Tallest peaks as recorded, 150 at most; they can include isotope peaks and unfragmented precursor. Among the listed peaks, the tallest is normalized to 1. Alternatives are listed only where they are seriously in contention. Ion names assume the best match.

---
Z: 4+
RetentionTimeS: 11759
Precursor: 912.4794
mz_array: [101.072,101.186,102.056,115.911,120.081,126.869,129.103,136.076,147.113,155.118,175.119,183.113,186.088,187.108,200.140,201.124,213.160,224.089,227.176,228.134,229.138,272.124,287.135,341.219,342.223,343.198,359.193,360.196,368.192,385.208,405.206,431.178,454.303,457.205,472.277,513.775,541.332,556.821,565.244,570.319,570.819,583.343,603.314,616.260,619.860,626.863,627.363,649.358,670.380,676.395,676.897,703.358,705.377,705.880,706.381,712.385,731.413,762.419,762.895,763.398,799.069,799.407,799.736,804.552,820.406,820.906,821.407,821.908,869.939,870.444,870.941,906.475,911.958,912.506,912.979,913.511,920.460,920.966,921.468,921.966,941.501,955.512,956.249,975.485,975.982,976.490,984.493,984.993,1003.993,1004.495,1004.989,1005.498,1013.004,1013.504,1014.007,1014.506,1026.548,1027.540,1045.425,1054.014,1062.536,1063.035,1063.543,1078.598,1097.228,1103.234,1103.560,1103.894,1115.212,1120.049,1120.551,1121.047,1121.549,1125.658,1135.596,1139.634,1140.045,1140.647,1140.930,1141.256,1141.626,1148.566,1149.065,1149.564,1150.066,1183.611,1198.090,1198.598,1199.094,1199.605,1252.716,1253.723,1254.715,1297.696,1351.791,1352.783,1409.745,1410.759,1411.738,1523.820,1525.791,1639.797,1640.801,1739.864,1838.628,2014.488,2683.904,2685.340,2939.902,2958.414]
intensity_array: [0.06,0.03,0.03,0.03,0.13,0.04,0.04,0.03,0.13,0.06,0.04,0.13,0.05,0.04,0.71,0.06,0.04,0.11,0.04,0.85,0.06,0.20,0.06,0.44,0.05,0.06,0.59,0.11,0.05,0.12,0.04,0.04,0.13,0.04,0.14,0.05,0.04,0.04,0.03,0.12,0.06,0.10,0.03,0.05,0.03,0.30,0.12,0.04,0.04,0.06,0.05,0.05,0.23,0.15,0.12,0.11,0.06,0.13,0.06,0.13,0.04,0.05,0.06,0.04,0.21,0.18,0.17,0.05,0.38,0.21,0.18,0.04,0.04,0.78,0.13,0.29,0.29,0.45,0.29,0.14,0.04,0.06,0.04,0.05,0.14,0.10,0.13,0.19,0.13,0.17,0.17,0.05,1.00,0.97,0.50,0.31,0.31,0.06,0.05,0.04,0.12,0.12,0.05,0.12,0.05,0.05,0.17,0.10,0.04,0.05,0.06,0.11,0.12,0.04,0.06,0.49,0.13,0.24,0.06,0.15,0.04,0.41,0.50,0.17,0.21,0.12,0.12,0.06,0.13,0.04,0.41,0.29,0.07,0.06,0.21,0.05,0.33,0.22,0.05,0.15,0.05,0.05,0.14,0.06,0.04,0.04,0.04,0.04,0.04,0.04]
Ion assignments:
m/z 147.113: y(1)
m/z 359.193: y(3)
m/z 472.277: y(4)
m/z 603.314: y(5)
m/z 731.413: y(6)
m/z 1078.598: y(9)
m/z 1409.745: y(12)
m/z 705.377: y(12)(2+)
m/z 762.895: y(13)(2+)
m/z 1639.797: y(14)
m/z 820.406: y(14)(2+)
m/z 869.939: y(15)(2+)
m/z 920.460: y(16)(2+)
m/z 984.493: y(17)(2+)
m/z 1013.004: y(18)(2+)
m/z 1062.536: y(19)(2+)
m/z 1120.049: y(20)(2+)
m/z 1148.566: y(21)(2+)
m/z 1198.090: y(22)(2+)
m/z 799.069: y(22)(3+)
m/z 228.134: b(2)
m/z 341.219: b(3)
m/z 454.303: b(4)
m/z 583.343: b(5)
m/z 712.385: b(6)
m/z 1026.548: b(9)
m/z 513.775: b(9)(2+)
m/z 1139.634: b(10)
m/z 570.319: b(10)(2+)
m/z 1252.716: b(11)
m/z 626.863: b(11)(2+)
m/z 1351.791: b(12)
m/z 676.395: b(12)(2+)
m/z 1523.820: b(14)
m/z 762.419: b(14)(2+)
m/z 129.103: y(1)-H2O
m/z 975.485: y(17)-H2O(2+)
m/z 975.982: y(17)-NH3(2+)
m/z 1003.993: y(18)-H2O(2+)
m/z 1054.014: y(19)-NH3(2+)
m/z 1140.045: y(21)-NH3(2+)
m/z 200.140: a(2)
m/z 183.113: internal-TV-H2O
m/z 186.088: internal-GQ
m/z 201.124: internal-TV
m/z 213.160: internal-LV
m/z 227.176: internal-II
m/z 272.124: internal-VGD
m/z 287.135: internal-GQT
m/z 385.208: internal-LVGD
m/z 431.178: internal-TVDD
m/z 101.072: imm(Q)
m/z 102.056: imm(E)
m/z 120.081: imm(F)
m/z 136.076: imm(Y)
m/z 229.138: b(2) iso1
m/z 342.223: b(3) iso1
m/z 360.196: y(3) iso1
m/z 570.819: b(10)(2+) iso1
m/z 627.363: b(11)(2+) iso1
m/z 676.897: b(12)(2+) iso1
m/z 705.880: y(12)(2+) iso1
m/z 706.381: y(12)(2+) iso2
m/z 799.407: y(22)(3+) iso1
m/z 799.736: y(22)(3+) iso2
m/z 820.906: y(14)(2+) iso1
m/z 821.407: y(14)(2+) iso2
m/z 821.908: y(14)(2+) iso3
m/z 870.444: y(15)(2+) iso1
m/z 870.941: y(15)(2+) iso2
m/z 920.966: y(16)(2+) iso1
m/z 921.468: y(16)(2+) iso2
m/z 921.966: y(16)(2+) iso3
m/z 976.490: y(17)-NH3(2+) iso1
m/z 984.993: y(17)(2+) iso1
m/z 1004.495: y(18)-H2O(2+) iso1
m/z 1004.989: y(18)-H2O(2+) iso2
m/z 1005.498: y(18)-H2O(2+) iso3
m/z 1013.504: y(18)(2+) iso1
m/z 1014.007: y(18)(2+) iso2
m/z 1014.506: y(18)(2+) iso3
m/z 1063.035: y(19)(2+) iso1
m/z 1063.543: y(19)(2+) iso2
m/z 1120.551: y(20)(2+) iso1
m/z 1121.047: y(20)(2+) iso2
m/z 1121.549: y(20)(2+) iso3
m/z 1140.647: b(10) iso1
m/z 1149.065: y(21)(2+) iso1
m/z 1149.564: y(21)(2+) iso2
m/z 1150.066: y(21)(2+) iso3
m/z 1198.598: y(22)(2+) iso1
m/z 1199.094: y(22)(2+) iso2
m/z 1199.605: y(22)(2+) iso3
m/z 1253.723: b(11) iso1
m/z 1352.783: b(12) iso1
m/z 1410.759: y(12) iso1
Putative peptide: NIILEEGKEILVGDVGQTVDDPYATFVKMLPDK
Conf.: high
Mods: none
Elemental formula: C164H264N38O53S
Monoisotopic mass: 3645.8852 Da
Precursor error: +0.9 ppm
Intensity explained: 81%
Bond coverage: 24 of 32
From protein: Cofilin-1 (CFL1, P23528)
Location: 46-78
Measured neutral mass: 3645.888 Da

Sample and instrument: The sample was sourced from Homo sapiens. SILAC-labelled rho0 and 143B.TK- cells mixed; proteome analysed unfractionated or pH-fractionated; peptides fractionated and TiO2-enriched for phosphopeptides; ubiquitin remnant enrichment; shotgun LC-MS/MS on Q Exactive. Experimental condition: material: cells; strain: 143B.TK- and its rho0 derivative (mixed); method: SILAC labelling, Q Exactive; silac mix: rho0 cells versus parental 143B.TK- cells. Digestion enzyme: trypsin. Fragmented using HCD.